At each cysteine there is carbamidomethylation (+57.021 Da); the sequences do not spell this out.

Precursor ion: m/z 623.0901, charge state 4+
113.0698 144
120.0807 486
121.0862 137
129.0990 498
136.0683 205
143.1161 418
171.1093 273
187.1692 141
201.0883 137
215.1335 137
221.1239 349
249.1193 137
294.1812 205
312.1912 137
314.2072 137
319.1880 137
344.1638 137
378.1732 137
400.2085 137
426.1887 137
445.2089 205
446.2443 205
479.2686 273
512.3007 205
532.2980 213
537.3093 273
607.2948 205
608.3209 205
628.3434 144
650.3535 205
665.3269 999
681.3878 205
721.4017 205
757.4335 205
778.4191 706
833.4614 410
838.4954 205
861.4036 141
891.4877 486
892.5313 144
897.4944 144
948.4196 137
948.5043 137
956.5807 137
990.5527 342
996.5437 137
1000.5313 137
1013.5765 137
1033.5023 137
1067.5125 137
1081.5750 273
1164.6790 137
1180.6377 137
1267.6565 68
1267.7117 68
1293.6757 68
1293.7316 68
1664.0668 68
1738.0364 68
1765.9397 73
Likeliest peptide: GITFEDVRIPKENVLIGEGAGFK (good, 90%)
Mods: none
Precursor mass error: -0.5 ppm
Bond coverage: 7 of 22
Order not shown by the fragments: G1-P10, K11-N13, G17-E18, G19-G21, F22-K23
Peak labels: 665.3269: y7; 778.4191: y8; 120.0807: immonium F; 891.4877: y9; 143.1161: a2; 990.5527: y10; 479.2686: y5; 294.1812: y2; 446.2443: y9 2+; 608.3209: y12-H2O 2+; 681.3878: y13 2+; 721.4017: y14-NH3 2+

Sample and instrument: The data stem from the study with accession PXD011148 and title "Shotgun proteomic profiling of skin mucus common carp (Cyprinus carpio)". The analysed material came from Cyprinus carpio. The sample: material: skin mucus; treatment: Ichthyophthirius multifiliis exposure by cohabitation; time: 9 days post-exposure; group: exposed 9 days. Digest: trypsin. The measurements were made on TripleTOF 5600.